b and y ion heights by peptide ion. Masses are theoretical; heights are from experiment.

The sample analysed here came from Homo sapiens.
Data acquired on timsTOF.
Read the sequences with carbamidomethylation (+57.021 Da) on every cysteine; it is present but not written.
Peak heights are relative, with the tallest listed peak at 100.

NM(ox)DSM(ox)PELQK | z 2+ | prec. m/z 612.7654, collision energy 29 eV
mz=388.255 y=71 ann=y3 / mz=464.145 y=68 ann=b4 / mz=517.298 y=100 ann=y4 / mz=611.180 y=35 ann=b5 / mz=614.351 y=70 ann=y5 / mz=848.418 y=32 ann=y7 / mz=963.445 y=64 ann=y8

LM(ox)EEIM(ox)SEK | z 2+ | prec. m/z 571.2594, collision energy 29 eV
mz=363.187 y=44 ann=y3 / mz=510.223 y=62 ann=y4 / mz=519.212 y=67 ann=b4 / mz=623.307 y=49 ann=y5 / mz=752.349 y=21 ann=y6 / mz=779.331 y=48 ann=b6 / mz=866.363 y=22 ann=b7 / mz=881.392 y=100 ann=y7 / mz=995.406 y=50 ann=b8 / mz=1028.427 y=86 ann=y8

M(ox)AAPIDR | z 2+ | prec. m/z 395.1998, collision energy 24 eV
mz=219.080 y=80 ann=b2 / mz=290.117 y=64 ann=b3 / mz=290.146 y=40 ann=y2 / mz=403.230 y=5 ann=y3 / mz=500.283 y=71 ann=y4 / mz=571.320 y=100 ann=y5 / mz=642.357 y=42 ann=y6

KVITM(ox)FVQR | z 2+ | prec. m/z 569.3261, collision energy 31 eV
mz=341.255 y=51 ann=b3 / mz=402.246 y=34 ann=y3 / mz=442.302 y=52 ann=b4 / mz=549.314 y=40 ann=y4 / mz=589.338 y=38 ann=b5 / mz=696.350 y=54 ann=y5 / mz=797.397 y=71 ann=y6 / mz=910.482 y=92 ann=y7 / mz=963.533 y=41 ann=b8 / mz=1009.550 y=100 ann=y8

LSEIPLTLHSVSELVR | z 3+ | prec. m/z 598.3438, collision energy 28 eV
mz=302.177 y=90 ann=y5^2 / mz=330.166 y=38 ann=b3 / mz=387.271 y=30 ann=y3 / mz=443.250 y=45 ann=b4 / mz=463.756 y=69 ann=y8^2 / mz=570.822 y=49 ann=y10^2 / mz=603.346 y=21 ann=y5 / mz=627.364 y=68 ann=y11^2 / mz=653.387 y=54 ann=b6 / mz=675.891 y=40 ann=y12^2
mz=702.414 y=9 ann=y6 / mz=732.433 y=35 ann=y13^2 / mz=754.435 y=39 ann=b7 / mz=789.446 y=33 ann=y7 / mz=796.954 y=63 ann=y14^2 / mz=840.470 y=100 ann=y15^2 / mz=926.505 y=44 ann=y8 / mz=1039.589 y=9 ann=y9 / mz=1350.774 y=35 ann=y12

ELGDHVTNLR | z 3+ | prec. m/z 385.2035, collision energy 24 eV
mz=288.203 y=53 ann=y2 / mz=370.214 y=100 ann=y6^2 / mz=402.246 y=46 ann=y3 / mz=456.238 y=71 ann=y8^2 / mz=503.294 y=38 ann=y4 / mz=512.780 y=42 ann=y9^2 / mz=602.362 y=28 ann=y5

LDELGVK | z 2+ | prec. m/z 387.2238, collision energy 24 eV
mz=229.118 y=24 ann=b2 / mz=303.203 y=32 ann=y3 / mz=358.161 y=37 ann=b3 / mz=416.287 y=25 ann=y4 / mz=471.245 y=28 ann=b4 / mz=545.329 y=56 ann=y5 / mz=660.356 y=100 ann=y6

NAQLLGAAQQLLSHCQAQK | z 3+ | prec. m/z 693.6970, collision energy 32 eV
mz=314.146 y=53 ann=b3 / mz=427.230 y=76 ann=b4 / mz=474.267 y=18 ann=y4 / mz=542.782 y=99 ann=y9^2 / mz=597.336 y=35 ann=b6 / mz=606.811 y=100 ann=y10^2 / mz=634.298 y=56 ann=y5 / mz=670.841 y=55 ann=y11^2 / mz=706.359 y=76 ann=y12^2 / mz=741.878 y=56 ann=y13^2
mz=770.388 y=73 ann=y14^2 / mz=771.357 y=50 ann=y6 / mz=826.930 y=63 ann=y15^2 / mz=883.473 y=71 ann=y16^2 / mz=947.502 y=57 ann=y17^2 / mz=971.473 y=60 ann=y8 / mz=995.527 y=62 ann=b10

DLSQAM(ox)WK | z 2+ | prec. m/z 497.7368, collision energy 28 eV
mz=229.118 y=81 ann=b2 / mz=333.192 y=20 ann=y2 / mz=480.228 y=46 ann=y3 / mz=551.265 y=68 ann=y4 / mz=662.281 y=77 ann=b6 / mz=679.323 y=33 ann=y5 / mz=766.355 y=100 ann=y6